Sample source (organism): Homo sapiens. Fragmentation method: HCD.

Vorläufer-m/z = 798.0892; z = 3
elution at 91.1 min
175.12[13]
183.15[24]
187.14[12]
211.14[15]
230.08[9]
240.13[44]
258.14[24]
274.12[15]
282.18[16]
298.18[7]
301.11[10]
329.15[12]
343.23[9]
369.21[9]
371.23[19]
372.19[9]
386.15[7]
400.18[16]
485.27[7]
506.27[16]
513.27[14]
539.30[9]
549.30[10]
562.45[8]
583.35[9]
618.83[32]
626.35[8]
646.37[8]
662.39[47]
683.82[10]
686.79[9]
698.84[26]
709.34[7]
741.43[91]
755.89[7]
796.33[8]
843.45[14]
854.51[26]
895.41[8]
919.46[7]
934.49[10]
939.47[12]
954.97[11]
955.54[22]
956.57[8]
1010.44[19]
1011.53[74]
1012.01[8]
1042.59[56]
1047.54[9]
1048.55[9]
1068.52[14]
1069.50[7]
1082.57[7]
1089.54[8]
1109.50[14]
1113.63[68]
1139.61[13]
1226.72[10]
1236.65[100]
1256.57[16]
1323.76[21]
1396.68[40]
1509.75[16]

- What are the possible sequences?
  GTVLLADNVIC(+57.02)PGAPDFLAHVRG, probability 99%

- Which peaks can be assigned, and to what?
  1236.65: y12 | 1011.53: y9 | 240.13: b3-H2O | 1396.68: y13 | 618.83: y12++ | 698.84: y13++ | 258.14: b3 | 371.23: b4 | 1509.75: y14 | 506.27: y9++ | 400.18: int ADNV | 1139.61: y11 | 329.15: int DNV | 954.97: y18++ | 301.11: int ADN | 539.30: y5 | 343.23: a4 | 386.15: int C(+57.02)PGA | 1082.57: y10 | 919.46: y17++
Apparently also in the isolation window: WSPIASTLPELVQR (2+), giving 175.12: y1 | 274.12: b2 | 741.43: y6 | 854.51: y7 | 1042.59: y9 | 1113.63: y10 | 1226.72: y11 | 1323.76: y12